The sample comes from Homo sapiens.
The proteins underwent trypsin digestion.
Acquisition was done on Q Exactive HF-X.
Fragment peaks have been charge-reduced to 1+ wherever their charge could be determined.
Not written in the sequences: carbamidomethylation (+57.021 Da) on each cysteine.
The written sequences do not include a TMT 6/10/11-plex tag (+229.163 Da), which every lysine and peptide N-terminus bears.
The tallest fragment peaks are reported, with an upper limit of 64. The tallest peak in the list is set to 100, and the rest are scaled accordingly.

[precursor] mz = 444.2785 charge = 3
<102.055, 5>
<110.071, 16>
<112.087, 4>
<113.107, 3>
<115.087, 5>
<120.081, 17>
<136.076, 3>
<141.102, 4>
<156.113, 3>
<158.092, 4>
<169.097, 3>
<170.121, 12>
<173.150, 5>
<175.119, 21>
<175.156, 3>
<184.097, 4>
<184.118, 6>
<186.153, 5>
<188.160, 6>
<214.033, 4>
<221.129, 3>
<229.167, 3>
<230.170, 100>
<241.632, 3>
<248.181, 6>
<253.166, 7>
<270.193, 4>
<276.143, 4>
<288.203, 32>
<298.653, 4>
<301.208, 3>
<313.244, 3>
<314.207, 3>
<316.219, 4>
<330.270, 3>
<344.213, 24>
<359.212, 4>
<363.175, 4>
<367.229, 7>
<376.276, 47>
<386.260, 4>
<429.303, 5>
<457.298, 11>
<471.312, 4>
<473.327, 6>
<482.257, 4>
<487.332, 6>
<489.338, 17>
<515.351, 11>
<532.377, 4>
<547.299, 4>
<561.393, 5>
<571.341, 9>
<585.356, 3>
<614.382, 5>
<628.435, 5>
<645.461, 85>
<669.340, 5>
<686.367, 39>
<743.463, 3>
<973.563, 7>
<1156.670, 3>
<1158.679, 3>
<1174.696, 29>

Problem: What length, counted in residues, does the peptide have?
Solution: Length: 7 residues.

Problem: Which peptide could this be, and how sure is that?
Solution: NLNDLRK
Confidence in the match: 99%

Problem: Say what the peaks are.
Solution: {"y1": 376.276, "y2": 532.377, "y3": 645.461, "b1": 344.213, "b2": 457.298, "b3": 571.341, "b4": 686.367, "y2-NH3": 515.351, "y3-NH3": 628.435, "y4-NH3": 743.463, "b4-NH3": 669.340, "a1": 316.219, "a2": 429.303, "imm(R-NH3)": 112.087, "tag ion": 230.170}

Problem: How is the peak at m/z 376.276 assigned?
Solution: m/z 376.276: y1, the last residue (K), charge 1+.

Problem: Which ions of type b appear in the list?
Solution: b1, b2, b3 and b4.

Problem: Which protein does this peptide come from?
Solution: Melanoma inhibitory activity protein 2 (MIA2, Q96PC5), residues 1081 to 1087; number of other genes with the same peptide: 1.

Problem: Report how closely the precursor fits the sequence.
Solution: A theoretical m/z of 444.2784 puts the error at +0.2 ppm.